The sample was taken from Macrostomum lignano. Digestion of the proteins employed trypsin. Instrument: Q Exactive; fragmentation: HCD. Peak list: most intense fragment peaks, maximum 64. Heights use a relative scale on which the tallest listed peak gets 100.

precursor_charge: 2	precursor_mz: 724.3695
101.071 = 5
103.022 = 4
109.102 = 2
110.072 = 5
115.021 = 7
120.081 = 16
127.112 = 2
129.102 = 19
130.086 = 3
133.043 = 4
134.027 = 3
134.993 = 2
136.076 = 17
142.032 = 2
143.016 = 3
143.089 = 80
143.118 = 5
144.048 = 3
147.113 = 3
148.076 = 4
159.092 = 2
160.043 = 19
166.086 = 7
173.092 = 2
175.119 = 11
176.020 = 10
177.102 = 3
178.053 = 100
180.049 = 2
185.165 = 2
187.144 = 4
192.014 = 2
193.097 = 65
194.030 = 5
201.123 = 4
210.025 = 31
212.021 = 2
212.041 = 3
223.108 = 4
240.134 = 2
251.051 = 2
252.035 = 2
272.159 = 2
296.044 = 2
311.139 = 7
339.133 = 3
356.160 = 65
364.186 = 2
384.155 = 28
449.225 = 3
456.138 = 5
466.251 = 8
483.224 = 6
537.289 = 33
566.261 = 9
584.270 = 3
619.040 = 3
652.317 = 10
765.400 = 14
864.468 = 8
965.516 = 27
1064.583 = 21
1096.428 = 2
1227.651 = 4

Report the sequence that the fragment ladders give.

The neutral mass of the precursor (m/z 724.3695, 2+) is 1446.724 Da.

y series from the C-terminal end, starting value H2O + H+ (19.018):
y1 175.119: +156.101 = R
y 466.251: +291.132 = a gap that fits Q + Y (order open)
y 537.289: +71.038 = A
y 652.317: +115.028 = D
y 765.400: +113.083 = L/I
y 864.468: +99.068 = V
y 965.516: +101.048 = T
y 1064.583: +99.067 = V
y 1227.651: +163.068 = Y
MH+ minus the last y ion: 220.08 = Y with the terminal +57.02

Here is the b series, read from the N-terminus and starting from a proton (1.007):
b 384.155: +383.148 = unidentified residues
b 483.224: +99.069 = V
b 584.270: +101.046 = T

Putting the steps together: (+57.02)-YYVTVLDA<291.132>R. This is not a full sequence. Each L may be isoleucine.

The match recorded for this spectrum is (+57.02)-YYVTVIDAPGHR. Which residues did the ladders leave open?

The gap of 291.132 is PGH, calculated 291.133.
The whole peptide comes to 1446.726 Da, against 1446.724 measured.

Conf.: 85%
Ions assigned:
- y1, 175.119
- y4, 466.251
- y5, 537.289
- y6, 652.317
- y7, 765.400
- y8, 864.468
- y9, 965.516
- y10, 1064.583
- y11, 1227.651
- b2, 384.155
- b3, 483.224
- b4, 584.270
- y4-17, 449.225
- b4-18, 566.261
- a1, 193.097
- a2, 356.160
- int(VT), 201.123
- int(YVT), 364.186
- imm H, 110.072
- imm Y, 136.076